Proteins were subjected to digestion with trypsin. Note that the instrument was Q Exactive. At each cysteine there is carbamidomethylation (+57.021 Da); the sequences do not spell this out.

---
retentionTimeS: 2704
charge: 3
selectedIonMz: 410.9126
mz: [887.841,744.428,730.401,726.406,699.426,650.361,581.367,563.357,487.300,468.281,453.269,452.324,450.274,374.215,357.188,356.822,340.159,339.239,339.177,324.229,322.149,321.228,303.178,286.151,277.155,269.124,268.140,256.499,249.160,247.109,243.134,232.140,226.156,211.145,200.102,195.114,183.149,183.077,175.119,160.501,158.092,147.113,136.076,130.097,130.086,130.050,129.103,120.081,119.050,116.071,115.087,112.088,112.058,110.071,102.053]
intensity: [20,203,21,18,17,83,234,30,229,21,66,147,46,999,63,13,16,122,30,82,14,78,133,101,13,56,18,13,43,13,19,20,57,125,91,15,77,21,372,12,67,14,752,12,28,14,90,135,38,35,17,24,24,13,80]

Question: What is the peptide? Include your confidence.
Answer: KPLLEYIAQR (99%)

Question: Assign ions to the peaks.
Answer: 112.088 is imm. R-NH3, 136.076 is imm. Y, 158.092 is y(1)-NH3, 175.119 is y(1), 183.149 is internal-PL-CO, 200.102 is internal-AQ, 211.145 is internal-PL, 226.156 is b(2), 243.134 is internal-LE, 249.160 is internal-YI-CO, 277.155 is internal-YI, 286.151 is y(2)-NH3, 303.178 is y(2), 321.228 is b(3)-H2O, 324.229 is internal-PLL, 339.239 is b(3), 357.188 is y(3)-NH3, 374.215 is y(3), 452.324 is b(4), 453.269 is internal-PLLE, 487.300 is y(4), 563.357 is b(5)-H2O, 581.367 is b(5), 650.361 is y(5), 744.428 is b(6)

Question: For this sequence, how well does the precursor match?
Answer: Taking 410.9117 as the calculated m/z, the error equals +2.2 ppm.

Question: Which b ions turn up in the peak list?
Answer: b2, b3, b4, b5 and b6.

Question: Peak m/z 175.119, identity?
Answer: The ion y(1) accounts for m/z 175.119: the last residue (R), charge 1+.